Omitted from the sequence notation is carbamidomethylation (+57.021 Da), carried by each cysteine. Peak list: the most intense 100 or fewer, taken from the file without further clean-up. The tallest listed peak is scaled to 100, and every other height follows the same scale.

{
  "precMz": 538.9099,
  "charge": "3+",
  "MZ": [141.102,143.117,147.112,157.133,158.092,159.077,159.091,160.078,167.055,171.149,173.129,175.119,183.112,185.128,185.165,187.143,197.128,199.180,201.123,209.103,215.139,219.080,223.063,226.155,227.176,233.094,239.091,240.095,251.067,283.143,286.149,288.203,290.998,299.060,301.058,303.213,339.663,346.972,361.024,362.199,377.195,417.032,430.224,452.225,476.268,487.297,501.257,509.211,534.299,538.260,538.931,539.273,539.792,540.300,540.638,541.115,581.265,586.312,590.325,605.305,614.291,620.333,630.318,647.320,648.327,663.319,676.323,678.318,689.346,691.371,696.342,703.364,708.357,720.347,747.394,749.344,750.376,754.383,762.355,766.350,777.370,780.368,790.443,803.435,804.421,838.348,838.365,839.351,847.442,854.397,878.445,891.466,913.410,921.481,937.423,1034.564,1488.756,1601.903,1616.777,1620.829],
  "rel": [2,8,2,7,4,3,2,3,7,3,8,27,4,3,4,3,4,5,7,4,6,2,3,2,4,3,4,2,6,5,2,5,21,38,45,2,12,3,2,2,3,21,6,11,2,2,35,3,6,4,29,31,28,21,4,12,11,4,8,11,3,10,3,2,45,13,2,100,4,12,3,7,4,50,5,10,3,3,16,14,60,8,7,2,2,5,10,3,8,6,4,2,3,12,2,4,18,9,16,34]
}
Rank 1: RCLAFECPENYR
Conf.: secure, 99%
Formula: C68H103N21O21S2 | Calculated monoisotopic mass: 1613.7079 Da | Intensity explained: 32% | Bonds covered: 8 of 11 | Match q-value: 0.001 | Organism: Homo sapiens | Measured neutral mass: 1613.708 Da | Specificity: one end was not made by the enzyme | Residues whose order the peaks leave open: R1-L3, N10-Y11
Ions assigned: 158.092: y1-NH3, 175.119: y1, 339.663: y5++, 430.224: b3, 452.225: y3, 501.257: b4, 509.211: b8-NH3++, 581.265: y4, 620.333: a5, 630.318: b5-H2O, 648.327: b5, 678.318: y5, 777.370: b6, 838.348: y6, 839.351: y6 M+1

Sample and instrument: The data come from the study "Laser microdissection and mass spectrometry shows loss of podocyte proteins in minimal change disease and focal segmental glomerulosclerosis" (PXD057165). This sample is of Homo sapiens origin. Sample details: material: kidney glomeruli (laser-microdissected, FFPE biopsy); clinical group: membranous nephropathy. Proteolytic enzyme: trypsin. Instrument = Q Exactive.